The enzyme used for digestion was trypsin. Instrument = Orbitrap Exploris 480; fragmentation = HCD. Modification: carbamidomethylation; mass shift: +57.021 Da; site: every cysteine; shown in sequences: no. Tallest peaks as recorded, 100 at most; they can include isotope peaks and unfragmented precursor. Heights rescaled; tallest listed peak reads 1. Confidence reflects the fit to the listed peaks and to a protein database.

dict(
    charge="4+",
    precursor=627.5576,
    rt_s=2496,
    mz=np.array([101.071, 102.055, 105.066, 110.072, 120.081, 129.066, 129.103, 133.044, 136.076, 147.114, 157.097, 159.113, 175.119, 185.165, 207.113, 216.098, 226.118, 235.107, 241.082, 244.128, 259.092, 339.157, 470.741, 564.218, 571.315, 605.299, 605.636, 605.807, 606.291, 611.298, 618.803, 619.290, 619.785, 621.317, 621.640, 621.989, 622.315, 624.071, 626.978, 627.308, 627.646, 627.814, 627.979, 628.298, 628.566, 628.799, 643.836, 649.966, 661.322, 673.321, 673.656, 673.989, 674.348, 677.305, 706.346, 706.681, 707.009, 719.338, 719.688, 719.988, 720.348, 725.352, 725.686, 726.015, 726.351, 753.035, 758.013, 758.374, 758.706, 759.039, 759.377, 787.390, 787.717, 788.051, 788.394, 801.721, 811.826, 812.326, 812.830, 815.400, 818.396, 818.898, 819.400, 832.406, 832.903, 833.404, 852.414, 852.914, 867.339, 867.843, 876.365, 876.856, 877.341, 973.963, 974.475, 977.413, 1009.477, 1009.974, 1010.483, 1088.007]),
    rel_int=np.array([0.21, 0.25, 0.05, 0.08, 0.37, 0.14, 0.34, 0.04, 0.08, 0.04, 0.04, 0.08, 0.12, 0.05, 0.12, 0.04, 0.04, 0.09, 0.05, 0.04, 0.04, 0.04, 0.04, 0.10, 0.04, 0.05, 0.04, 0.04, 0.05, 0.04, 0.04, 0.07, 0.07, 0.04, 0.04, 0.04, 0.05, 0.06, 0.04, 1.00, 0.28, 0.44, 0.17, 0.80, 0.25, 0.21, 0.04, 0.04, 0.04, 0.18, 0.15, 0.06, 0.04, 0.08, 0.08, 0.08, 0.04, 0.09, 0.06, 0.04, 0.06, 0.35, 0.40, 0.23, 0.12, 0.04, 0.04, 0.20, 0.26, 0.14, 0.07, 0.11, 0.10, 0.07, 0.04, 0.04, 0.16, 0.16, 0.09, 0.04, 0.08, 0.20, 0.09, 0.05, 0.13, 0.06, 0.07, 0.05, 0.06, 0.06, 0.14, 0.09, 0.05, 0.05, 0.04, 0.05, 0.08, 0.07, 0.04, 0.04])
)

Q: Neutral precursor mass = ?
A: Neutral mass: 2506.201 Da; formula: (m/z − 1.00728) × 4.

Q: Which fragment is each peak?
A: 725.686 [y18+++ 13C], 120.081 [Imm-F], 725.352 [y18+++], 758.706 [y19+++ 13C], 102.055 [Imm-E], 726.015 [y18+++ 13C2], 101.071 [Imm-Q], 758.374 [y19+++], 673.321 [y16+++], 673.656 [y16+++ 13C], 759.039 [y19+++ 13C2], 207.113 [a2], 726.351 [y18+++ 13C3], 175.119 [y1], 787.390 [y20+++], 719.338 [b13-H2O++], 235.107 [b2], 706.346 [y17+++], 1009.477 [y16++], 110.072 [Imm-H], 706.681 [y17+++ 13C], 759.377 [y19+++ 13C3], 1009.974 [y16++ 13C], 852.414 [y13++], 673.989 [y16+++ 13C2], 973.963 [y15++], 852.914 [y13++ 13C], 707.009 [y17+++ 13C2], 1010.483 [y16++ 13C2], 226.118 [int. SVG-H2O], 244.128 [int. SVG], 611.298 [y14+++], 674.348 [y5]

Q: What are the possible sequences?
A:
1. FSVGVADQHQQEEHQLDQQKR (prob. 99%)

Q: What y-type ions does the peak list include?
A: y1, y5, y13, y14, y15, y16, y17, y18, y19 and y20.

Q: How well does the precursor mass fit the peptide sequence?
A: From the calculated m/z, 627.5560, an error of +2.5 ppm follows.

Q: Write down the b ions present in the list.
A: b2.

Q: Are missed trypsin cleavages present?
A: 1 missed, following K20.